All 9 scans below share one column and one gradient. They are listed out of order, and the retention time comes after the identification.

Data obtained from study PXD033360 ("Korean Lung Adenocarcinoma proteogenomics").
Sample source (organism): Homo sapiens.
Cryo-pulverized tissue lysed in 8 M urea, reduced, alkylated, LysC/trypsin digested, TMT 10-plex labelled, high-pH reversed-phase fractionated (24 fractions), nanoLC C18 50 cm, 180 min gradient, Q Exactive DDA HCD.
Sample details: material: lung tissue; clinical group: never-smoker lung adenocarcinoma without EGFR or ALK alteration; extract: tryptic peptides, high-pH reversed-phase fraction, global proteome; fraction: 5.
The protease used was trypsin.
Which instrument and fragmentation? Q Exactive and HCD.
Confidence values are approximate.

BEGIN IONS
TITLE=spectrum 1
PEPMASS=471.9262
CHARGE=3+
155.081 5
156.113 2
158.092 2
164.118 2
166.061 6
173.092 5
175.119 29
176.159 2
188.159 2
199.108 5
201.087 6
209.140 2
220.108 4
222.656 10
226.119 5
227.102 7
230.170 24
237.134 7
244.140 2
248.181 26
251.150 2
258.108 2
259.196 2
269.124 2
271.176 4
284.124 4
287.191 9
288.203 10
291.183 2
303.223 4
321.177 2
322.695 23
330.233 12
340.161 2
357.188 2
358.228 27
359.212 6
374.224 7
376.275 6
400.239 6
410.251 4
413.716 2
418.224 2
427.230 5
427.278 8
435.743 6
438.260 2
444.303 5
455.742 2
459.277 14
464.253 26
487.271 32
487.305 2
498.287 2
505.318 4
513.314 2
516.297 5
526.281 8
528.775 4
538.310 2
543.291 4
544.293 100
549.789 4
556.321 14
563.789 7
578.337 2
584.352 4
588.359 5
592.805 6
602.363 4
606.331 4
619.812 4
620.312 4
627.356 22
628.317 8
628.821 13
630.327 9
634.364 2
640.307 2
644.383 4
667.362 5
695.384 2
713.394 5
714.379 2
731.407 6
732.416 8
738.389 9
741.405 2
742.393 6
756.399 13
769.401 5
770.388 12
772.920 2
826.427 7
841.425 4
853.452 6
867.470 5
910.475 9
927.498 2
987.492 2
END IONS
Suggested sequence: [+229.1629]-GAEGPEAERLR
Posterior probability: 0.99
Annotation:
175.119  y1
288.203  y2
444.303  y3
222.656  y3++
644.383  y5
322.695  y5++
435.743  y7++
927.498  y8
464.253  y8++
528.775  y9++
287.191  b1
358.228  b2
487.271  b3
544.293  b4
770.388  b6
841.425  b7
563.789  b9++
158.092  y1-NH3
271.176  y2-NH3
427.278  y3-NH3
556.321  y4-NH3
627.356  y5-NH3
756.399  y6-NH3
853.452  y7-NH3
427.230  y7-NH3++
910.475  y8-NH3
455.742  y8-NH3++
526.281  b4-H2O
259.196  a1
330.233  a2
459.277  a3
516.297  a4
742.393  a6
155.081  internal GP
173.092  internal AE-CO
199.108  internal PE-CO
201.087  internal AE
227.102  internal PE
258.108  internal AEG
284.124  internal EGP
357.188  internal AER
230.170  intact tag
Recorded at 73.5 min

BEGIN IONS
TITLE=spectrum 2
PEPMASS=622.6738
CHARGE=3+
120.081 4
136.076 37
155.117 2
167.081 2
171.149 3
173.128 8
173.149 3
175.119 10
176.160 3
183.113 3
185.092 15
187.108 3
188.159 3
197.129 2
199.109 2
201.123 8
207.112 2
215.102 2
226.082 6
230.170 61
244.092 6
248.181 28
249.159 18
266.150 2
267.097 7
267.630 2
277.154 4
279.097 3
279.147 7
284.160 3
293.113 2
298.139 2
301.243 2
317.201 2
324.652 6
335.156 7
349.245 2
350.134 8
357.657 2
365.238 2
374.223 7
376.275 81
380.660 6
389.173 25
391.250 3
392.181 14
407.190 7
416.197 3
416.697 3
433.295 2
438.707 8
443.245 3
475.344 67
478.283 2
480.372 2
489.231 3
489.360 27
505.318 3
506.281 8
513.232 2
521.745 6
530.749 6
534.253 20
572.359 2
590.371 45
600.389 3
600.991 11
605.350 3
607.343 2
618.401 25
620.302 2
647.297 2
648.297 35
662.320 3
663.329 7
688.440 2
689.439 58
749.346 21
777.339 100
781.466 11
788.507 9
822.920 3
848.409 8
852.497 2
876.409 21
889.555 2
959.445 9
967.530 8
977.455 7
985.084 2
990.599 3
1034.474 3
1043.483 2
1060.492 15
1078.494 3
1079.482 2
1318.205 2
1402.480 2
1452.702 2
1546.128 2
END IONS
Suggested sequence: [+229.1629]-SGC[+57.0215]NEVTTVVDVK[+229.1629]
Posterior probability: 0.99
Annotation:
376.275  y1
475.344  y2
590.371  y3
689.439  y4
788.507  y5
889.555  y6
990.599  y7
317.201  b1
374.223  b2
534.253  b3
648.297  b4
777.339  b5
876.409  b6
977.455  b7
1078.494  b8
572.359  y3-H2O
959.445  b7-H2O
1060.492  b8-H2O
620.302  a4
749.346  a5
848.409  a6
173.128  internal VT-CO
183.113  internal VT-H2O
187.108  internal VD-CO
201.123  internal VT
215.102  internal VD
226.082  internal NE-H2O
244.092  internal NE
230.170  intact tag
Recorded at 123.2 min

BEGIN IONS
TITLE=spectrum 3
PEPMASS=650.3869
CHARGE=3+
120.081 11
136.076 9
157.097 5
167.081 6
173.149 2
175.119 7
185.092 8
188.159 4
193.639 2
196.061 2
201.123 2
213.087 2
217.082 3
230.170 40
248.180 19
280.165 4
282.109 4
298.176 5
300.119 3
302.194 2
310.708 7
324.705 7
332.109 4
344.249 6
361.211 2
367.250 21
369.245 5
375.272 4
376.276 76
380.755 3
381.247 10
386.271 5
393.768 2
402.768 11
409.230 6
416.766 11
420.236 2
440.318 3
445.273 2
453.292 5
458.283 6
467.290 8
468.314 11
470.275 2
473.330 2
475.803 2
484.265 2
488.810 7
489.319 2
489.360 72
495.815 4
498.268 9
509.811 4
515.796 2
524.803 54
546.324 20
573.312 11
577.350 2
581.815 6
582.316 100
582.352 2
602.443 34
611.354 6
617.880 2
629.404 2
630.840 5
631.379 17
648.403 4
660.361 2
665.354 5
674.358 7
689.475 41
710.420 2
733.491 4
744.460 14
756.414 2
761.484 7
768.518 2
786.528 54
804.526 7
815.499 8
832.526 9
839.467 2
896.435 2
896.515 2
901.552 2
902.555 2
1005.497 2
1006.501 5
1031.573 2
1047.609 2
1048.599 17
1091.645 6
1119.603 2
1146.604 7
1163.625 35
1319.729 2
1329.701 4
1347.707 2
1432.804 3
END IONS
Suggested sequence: [+229.1629]-RVYLATDDPSLLK[+229.1629]
Posterior probability: 0.99
Annotation:
376.276  y1
489.360  y2
602.443  y3
689.475  y4
786.528  y5
393.768  y5++
901.552  y6
386.271  b1
193.639  b1++
648.403  b3
324.705  b3++
761.484  b4
381.247  b4++
832.526  b5
416.766  b5++
467.290  b6++
1048.599  b7
524.803  b7++
1163.625  b8
582.316  b8++
630.840  b9++
1347.707  b10
674.358  b10++
768.518  y5-H2O
468.314  b2-NH3
631.379  b3-NH3
744.460  b4-NH3
815.499  b5-NH3
458.283  b6-H2O++
1031.573  b7-NH3
515.796  b7-H2O++
1146.604  b8-NH3
573.312  b8-H2O++
1329.701  b10-H2O
665.354  b10-H2O++
733.491  a4
804.526  a5
157.097  internal PS-CO
167.081  internal PS-H2O
185.092  internal PS
201.123  internal SL
213.087  internal DP
217.082  internal TD
280.165  internal PSL-H2O
282.109  internal DPS-H2O
298.176  internal PSL
300.119  internal DPS
332.109  internal TDD
136.076  imm. Y
230.170  intact tag
902.555  y6 13C
Recorded at 134.0 min

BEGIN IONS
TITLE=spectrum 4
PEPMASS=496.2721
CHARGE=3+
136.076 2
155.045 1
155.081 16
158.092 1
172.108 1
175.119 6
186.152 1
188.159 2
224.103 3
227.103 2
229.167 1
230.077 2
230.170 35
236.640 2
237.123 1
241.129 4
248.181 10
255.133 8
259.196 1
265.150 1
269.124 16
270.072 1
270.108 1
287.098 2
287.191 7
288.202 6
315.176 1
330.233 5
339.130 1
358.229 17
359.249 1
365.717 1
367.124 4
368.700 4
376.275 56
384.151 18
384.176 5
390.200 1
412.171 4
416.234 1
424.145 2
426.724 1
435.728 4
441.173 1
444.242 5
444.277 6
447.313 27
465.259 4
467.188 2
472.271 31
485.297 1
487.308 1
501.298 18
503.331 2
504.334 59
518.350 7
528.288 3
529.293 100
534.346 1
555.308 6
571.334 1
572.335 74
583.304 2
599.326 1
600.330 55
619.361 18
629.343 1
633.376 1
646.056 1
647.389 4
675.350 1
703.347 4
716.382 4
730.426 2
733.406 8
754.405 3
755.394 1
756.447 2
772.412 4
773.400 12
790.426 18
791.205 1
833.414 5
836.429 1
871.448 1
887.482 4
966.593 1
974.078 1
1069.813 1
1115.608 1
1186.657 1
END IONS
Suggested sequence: [+229.1629]-GANGAPGNDGAK[+229.1629]
Posterior probability: 0.99
Annotation:
376.275  y1
447.313  y2
504.334  y3
619.361  y4
733.406  y5
790.426  y6
887.482  y7
444.242  y7++
287.191  b1
358.229  b2
472.271  b3
529.293  b4
600.330  b5
754.405  b7
359.249  y1-NH3
487.308  y3-NH3
716.382  y5-NH3
772.412  y6-H2O
773.400  y6-NH3
435.728  y7-NH3++
583.304  b5-NH3
259.196  a1
330.233  a2
444.277  a3
501.298  a4
572.335  a5
155.081  internal PG
230.077  internal ND
269.124  internal PGN
287.098  internal GND
384.151  internal PGND
441.173  internal PGNDG
230.170  intact tag
Recorded at 71.5 min

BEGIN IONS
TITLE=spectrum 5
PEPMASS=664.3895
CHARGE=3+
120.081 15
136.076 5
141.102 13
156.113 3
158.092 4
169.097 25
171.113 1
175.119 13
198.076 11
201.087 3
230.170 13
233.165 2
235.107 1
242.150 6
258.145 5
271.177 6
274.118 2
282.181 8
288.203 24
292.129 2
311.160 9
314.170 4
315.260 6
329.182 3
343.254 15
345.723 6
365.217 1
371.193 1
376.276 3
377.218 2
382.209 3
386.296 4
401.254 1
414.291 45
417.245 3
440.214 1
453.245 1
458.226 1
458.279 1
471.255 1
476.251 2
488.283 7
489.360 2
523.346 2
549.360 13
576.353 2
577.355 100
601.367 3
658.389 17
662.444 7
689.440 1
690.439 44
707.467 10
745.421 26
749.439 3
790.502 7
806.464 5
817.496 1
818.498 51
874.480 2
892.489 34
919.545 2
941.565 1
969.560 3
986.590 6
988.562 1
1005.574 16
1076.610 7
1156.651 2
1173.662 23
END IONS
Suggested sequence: [+229.1629]-LAYLQPALFSGLAELR
Posterior probability: 0.99
Annotation:
175.119  y1
288.203  y2
417.245  y3
488.283  y4
601.367  y5
658.389  y6
745.421  y7
892.489  y8
1005.574  y9
1076.610  y10
1173.662  y11
343.254  b1
414.291  b2
577.355  b3
690.439  b4
818.498  b5
986.590  b7
158.092  y1-NH3
271.177  y2-NH3
471.255  y4-NH3
874.480  y8-H2O
969.560  b7-NH3
315.260  a1
386.296  a2
549.360  a3
662.444  a4
790.502  a5
141.102  internal PA-CO
169.097  internal PA
171.113  internal GL
201.087  internal AE
235.107  internal AY
242.150  internal LQ
258.145  internal SGL
274.118  internal FSG-H2O
282.181  internal PAL
292.129  internal FSG
314.170  internal LAE
329.182  internal SGLA
371.193  internal GLAE
476.251  internal AYLQ
120.081  imm. F
136.076  imm. Y
230.170  intact tag
Recorded at 177.9 min

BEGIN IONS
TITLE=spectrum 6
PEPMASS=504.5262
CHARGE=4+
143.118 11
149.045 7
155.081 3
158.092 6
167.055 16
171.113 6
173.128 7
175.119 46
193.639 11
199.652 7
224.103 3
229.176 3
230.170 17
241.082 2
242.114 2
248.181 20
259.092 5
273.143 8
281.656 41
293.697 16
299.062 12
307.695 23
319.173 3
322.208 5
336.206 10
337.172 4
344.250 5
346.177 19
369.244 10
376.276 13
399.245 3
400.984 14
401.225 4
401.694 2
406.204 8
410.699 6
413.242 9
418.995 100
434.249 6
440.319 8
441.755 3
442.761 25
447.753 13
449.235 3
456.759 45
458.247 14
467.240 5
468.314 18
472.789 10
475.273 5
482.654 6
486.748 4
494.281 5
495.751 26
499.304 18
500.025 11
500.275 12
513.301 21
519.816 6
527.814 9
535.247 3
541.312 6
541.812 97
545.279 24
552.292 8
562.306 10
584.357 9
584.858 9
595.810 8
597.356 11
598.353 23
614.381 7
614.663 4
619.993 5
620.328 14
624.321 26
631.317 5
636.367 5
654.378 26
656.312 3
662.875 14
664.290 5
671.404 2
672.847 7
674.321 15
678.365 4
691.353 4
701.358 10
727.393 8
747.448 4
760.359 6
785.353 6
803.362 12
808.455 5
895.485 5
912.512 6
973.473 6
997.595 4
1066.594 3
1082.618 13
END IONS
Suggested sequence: [+229.1629]-RVEGPGSLGLEESGSRR
Posterior probability: 0.99
Annotation:
175.119  y1
475.273  y4
562.306  y5
281.656  y5++
691.353  y6
346.177  y6++
410.699  y7++
467.240  y8++
495.751  y9++
552.292  y10++
595.810  y11++
624.321  y12++
672.847  y13++
701.358  y14++
193.639  b1++
614.381  b3
307.695  b3++
671.404  b4
336.206  b4++
413.242  b6++
912.512  b7
456.759  b7++
513.301  b8++
1082.618  b9
541.812  b9++
598.353  b10++
662.875  b11++
727.393  b12++
158.092  y1-NH3
401.225  y3-NH3
458.247  y4-NH3
545.279  y5-NH3
273.143  y5-NH3++
674.321  y6-NH3
337.172  y6-H2O++
803.362  y7-NH3
401.694  y7-H2O++
973.473  y9-NH3
486.748  y9-H2O++
468.314  b2-NH3
597.356  b3-NH3
654.378  b4-NH3
808.455  b6-NH3
895.485  b7-NH3
447.753  b7-H2O++
500.025  prec-H2O++++
500.275  prec-NH3++++
143.118  internal LG-CO
155.081  internal GP
171.113  internal LG
224.103  internal PGS-H2O
241.082  internal EE-H2O
242.114  internal PGS
259.092  internal EE
230.170  intact tag
Recorded at 88.2 min

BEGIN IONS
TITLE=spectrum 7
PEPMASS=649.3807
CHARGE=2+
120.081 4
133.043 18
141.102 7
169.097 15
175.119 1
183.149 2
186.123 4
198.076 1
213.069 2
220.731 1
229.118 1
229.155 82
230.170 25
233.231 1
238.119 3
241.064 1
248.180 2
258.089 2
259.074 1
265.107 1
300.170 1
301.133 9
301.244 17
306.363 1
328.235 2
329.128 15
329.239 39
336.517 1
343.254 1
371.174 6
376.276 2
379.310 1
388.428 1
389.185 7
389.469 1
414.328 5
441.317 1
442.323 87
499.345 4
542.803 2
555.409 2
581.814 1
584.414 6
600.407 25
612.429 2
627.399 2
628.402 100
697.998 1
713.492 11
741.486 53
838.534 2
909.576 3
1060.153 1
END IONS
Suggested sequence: [+229.1629]-VLWIPAC[+57.0215]PL
Posterior probability: 0.99
Annotation:
229.155  y2
389.185  y3
329.239  b1
442.323  b2
628.402  b3
741.486  b4
838.534  b5
909.576  b6
371.174  y3-H2O
301.244  a1
414.328  a2
600.407  a3
713.492  a4
141.102  internal PA-CO
169.097  internal PA
258.089  internal C[+57.0215]P
300.170  internal LW
329.128  internal PAC[+57.0215]
133.043  imm. C(cam)
230.170  intact tag
Recorded at 180.2 min

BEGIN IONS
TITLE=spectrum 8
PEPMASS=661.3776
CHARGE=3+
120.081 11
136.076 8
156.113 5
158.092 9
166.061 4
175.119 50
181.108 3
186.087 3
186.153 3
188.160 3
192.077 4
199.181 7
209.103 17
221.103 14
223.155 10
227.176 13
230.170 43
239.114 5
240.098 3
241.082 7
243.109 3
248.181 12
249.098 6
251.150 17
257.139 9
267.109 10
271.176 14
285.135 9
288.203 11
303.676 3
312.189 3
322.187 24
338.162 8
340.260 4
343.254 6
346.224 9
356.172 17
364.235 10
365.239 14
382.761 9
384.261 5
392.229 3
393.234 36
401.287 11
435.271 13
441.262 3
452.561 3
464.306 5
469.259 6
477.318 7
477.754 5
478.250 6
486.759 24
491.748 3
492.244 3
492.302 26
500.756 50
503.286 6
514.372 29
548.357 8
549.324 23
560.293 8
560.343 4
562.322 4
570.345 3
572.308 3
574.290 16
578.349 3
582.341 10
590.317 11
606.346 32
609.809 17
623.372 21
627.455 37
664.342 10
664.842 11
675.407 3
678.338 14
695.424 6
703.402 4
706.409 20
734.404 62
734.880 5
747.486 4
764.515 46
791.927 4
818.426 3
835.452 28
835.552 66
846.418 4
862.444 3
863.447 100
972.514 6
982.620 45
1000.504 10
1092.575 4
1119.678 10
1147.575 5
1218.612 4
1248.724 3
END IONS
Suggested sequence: [+229.1629]-YVGGQEHFAHLLILR
Posterior probability: 0.99
Annotation:
175.119  y1
288.203  y2
401.287  y3
514.372  y4
627.455  y5
764.515  y6
382.761  y6++
835.552  y7
982.620  y8
1119.678  y9
560.343  y9++
1248.724  y10
393.234  b1
492.302  b2
549.324  b3
606.346  b4
734.404  b5
863.447  b6
1000.504  b7
500.756  b7++
1147.575  b8
574.290  b8++
1218.612  b9
609.809  b9++
678.338  b10++
734.880  b11++
158.092  y1-NH3
271.176  y2-NH3
384.261  y3-NH3
747.486  y6-NH3
846.418  b6-NH3
491.748  b7-H2O++
492.244  b7-NH3++
365.239  a1
464.306  a2
578.349  a4
706.409  a5
835.452  a6
972.514  a7
181.108  internal AH-CO
186.087  internal GQ
199.181  internal LL-CO
209.103  internal AH
223.155  internal HL-CO
227.176  internal LL
239.114  internal EH-CO
243.109  internal GGQ
249.098  internal EH-H2O
251.150  internal HL
257.139  internal HF-CO
267.109  internal EH
285.135  internal HF
322.187  internal AHL
340.260  internal LLI
356.172  internal HFA
364.235  internal HLL
435.271  internal AHLL
469.259  internal FAHL
477.318  internal HLLI
120.081  imm. F
136.076  imm. Y
230.170  intact tag
Recorded at 135.2 min

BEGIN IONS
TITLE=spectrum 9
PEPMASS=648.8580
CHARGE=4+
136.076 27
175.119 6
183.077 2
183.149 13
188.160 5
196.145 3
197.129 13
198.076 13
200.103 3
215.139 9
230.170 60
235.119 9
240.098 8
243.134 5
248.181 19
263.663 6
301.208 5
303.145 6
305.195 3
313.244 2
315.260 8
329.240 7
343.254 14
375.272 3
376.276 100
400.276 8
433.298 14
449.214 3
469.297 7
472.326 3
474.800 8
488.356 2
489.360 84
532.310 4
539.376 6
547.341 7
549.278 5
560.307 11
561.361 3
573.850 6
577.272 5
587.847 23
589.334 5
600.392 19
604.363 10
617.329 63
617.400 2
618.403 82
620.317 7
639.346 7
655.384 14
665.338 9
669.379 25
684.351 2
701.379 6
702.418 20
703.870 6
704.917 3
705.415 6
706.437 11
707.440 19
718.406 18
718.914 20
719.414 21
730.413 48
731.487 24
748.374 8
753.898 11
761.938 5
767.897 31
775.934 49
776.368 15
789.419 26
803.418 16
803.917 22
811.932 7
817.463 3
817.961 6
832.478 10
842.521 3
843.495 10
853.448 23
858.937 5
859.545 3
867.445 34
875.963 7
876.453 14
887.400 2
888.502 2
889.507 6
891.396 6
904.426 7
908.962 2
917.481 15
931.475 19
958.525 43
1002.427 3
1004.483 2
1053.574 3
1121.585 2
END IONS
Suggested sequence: [+229.1629]-LGC[+57.0215]GLLDYREQAQQIELK[+229.1629]
Posterior probability: 0.99
Annotation:
376.276  y1
489.360  y2
618.403  y3
731.487  y4
859.545  y5
817.961  y11++
343.254  b1
400.276  b2
560.307  b3
617.329  b4
730.413  b5
843.495  b6
958.525  b7
1121.585  b8
639.346  b9++
703.870  b10++
767.897  b11++
803.418  b12++
867.445  b13++
931.475  b14++
600.392  y3-H2O
842.521  y5-NH3
858.937  b13-NH3++
315.260  a1
532.310  a3
589.334  a4
702.418  a5
200.103  internal QA
215.139  internal IE-CO
243.134  internal IE
449.214  internal YRE
577.272  internal YREQ
136.076  imm. Y
230.170  intact tag
803.917  b12++ 13C
Recorded at 152.8 min